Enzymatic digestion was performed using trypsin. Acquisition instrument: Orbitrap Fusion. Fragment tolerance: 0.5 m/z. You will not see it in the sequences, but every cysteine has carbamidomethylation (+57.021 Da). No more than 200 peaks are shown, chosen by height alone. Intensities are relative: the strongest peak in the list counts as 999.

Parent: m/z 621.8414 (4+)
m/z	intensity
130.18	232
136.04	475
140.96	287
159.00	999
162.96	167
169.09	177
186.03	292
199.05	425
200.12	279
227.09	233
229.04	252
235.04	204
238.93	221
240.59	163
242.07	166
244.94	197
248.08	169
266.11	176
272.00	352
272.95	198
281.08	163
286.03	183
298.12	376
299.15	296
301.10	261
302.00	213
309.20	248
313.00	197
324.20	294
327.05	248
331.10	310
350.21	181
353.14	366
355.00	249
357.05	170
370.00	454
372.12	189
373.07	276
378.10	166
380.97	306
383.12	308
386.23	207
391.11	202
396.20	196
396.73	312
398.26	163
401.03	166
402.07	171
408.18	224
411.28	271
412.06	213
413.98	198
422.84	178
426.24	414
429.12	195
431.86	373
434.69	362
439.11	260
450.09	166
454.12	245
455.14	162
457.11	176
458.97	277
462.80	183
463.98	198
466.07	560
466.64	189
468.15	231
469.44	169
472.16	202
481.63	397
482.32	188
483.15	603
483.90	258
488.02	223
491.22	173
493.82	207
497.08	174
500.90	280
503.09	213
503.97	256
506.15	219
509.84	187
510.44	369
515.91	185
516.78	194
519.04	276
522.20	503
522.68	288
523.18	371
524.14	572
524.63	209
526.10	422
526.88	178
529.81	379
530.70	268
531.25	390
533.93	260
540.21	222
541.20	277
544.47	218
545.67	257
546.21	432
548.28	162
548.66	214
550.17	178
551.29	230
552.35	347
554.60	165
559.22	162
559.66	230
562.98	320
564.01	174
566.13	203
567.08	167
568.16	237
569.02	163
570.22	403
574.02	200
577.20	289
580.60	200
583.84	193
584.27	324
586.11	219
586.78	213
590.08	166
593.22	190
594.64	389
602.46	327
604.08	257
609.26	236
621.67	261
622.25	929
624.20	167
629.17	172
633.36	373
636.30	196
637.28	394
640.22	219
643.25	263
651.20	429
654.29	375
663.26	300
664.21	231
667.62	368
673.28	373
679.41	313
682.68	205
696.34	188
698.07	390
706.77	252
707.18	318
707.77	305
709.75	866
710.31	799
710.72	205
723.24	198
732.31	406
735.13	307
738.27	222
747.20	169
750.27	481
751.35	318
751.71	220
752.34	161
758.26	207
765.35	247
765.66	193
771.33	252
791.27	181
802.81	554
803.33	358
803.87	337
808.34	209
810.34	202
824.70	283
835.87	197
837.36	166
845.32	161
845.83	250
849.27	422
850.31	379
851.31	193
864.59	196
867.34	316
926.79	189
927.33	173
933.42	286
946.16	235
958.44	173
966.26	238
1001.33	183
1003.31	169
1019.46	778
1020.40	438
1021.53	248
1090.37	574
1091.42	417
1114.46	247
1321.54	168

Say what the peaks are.
159.00 -> imm. W | 709.75 -> y14^2 | 1019.46 -> y9 | 483.15 -> b5 | 1090.37 -> y10 | 802.81 -> y15^2 | 750.27 -> y6 | 370.00 -> b4 | 1020.40 -> y9+i | 526.10 -> y4 | 849.27 -> y7 | 1091.42 -> y10+i | 698.07 -> b15^2 | 867.34 -> y17^2 | 663.26 -> y5 | 186.03 -> b2 | 412.06 -> y3

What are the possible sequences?
ANLAILGVGAWGSALAGLVSHNQHK, 0.99

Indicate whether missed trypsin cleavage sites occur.
No missed sites.

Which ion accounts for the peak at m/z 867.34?
The peak at m/z 867.34 is y17^2: the last 17 residues (GAWGSALAGLVSHNQHK), charge 2+.